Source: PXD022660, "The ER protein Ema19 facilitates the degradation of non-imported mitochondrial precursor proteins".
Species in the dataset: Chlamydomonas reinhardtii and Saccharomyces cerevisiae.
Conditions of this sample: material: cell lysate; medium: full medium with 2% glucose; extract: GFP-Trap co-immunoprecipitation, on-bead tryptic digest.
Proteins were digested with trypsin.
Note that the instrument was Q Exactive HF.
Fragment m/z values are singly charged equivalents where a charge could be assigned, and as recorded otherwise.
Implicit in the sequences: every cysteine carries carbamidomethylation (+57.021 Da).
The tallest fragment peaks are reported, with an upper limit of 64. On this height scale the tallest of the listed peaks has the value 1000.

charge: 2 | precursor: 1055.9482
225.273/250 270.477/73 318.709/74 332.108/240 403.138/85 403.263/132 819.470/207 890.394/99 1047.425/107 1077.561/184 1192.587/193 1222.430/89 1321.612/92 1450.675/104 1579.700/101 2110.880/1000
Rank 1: SEDAEEEEDEESSNKKQK, 90%
Elemental formula: C82H131N23O42
Theoretical neutral mass: 2109.8822 Da
Mass error: -0.2 ppm
Organism: Saccharomyces cerevisiae
Measured neutral mass: 2109.882 Da
Annotated peaks:
225.273/250(unknown) 270.477/73(unknown) 318.709/74(unknown) 332.108/240(b3) 403.138/85(unknown) 403.263/132(y3) 819.470/207(y7) 890.394/99(y15²⁺) 1047.425/107(parent-NH3²⁺) 1077.561/184(y9) 1192.587/193(y10) 1222.430/89(unknown) 1321.612/92(y11) 1450.675/104(y12) 1579.700/101(y13) 2110.880/1000(parent)